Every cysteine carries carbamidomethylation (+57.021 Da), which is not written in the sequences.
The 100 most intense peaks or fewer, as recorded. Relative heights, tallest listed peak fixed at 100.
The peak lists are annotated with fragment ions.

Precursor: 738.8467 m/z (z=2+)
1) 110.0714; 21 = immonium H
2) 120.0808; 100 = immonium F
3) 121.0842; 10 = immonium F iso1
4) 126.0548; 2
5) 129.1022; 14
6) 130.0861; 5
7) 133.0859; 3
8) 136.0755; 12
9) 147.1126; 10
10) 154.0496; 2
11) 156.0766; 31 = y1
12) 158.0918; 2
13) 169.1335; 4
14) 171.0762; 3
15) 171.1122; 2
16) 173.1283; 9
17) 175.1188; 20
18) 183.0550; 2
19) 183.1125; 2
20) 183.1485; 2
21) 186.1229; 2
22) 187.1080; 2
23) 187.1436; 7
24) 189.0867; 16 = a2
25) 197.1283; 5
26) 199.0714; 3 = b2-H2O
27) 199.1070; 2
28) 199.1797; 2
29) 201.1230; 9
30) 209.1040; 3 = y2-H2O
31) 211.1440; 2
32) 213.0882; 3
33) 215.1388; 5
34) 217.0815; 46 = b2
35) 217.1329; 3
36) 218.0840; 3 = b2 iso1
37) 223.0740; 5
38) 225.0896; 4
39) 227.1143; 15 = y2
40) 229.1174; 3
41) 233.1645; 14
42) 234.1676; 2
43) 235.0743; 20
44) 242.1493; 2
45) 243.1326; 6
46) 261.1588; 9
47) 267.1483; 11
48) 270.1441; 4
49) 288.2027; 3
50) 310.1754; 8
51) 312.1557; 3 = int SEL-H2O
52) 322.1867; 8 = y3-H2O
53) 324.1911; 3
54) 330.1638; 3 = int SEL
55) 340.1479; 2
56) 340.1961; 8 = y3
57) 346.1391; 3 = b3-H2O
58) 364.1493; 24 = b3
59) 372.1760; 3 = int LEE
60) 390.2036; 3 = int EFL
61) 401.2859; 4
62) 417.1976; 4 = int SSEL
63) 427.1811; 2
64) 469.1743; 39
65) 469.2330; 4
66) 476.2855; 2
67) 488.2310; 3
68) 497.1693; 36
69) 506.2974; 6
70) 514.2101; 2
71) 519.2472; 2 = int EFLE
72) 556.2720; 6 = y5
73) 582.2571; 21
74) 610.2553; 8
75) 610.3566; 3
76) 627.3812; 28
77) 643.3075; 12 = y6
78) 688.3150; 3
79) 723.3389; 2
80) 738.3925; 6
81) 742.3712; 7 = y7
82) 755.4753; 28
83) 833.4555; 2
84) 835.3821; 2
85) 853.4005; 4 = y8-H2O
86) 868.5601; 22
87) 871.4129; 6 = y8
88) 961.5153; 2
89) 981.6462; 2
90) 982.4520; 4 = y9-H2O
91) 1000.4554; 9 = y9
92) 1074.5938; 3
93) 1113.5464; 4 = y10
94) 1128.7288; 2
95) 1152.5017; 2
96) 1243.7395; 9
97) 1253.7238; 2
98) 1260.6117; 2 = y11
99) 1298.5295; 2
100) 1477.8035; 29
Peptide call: SEFLEEVSSELAH
Certainty: 0.99
Modifications: none; Calculated mass: 1475.6780 Da; Share of listed intensity explained: 41%; Bonds covered: 10 of 12; Neutral mass: 1475.679 Da; Peptide ends: one end was not made by the enzyme; Residues whose order the peaks leave open: S1-E2, S9-E10

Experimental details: The study covers Spodoptera frugiperda and Trichoplusia ni. The sample: strain: Sf21; material: cells; extract: tryptic peptides, high pH reversed-phase prefractionated; method: MaxQuant Andromeda peak list, HCD FTMS. Proteolysis was carried out with trypsin. Where isotope peaks gave a fragment's charge, it was converted to its singly charged m/z.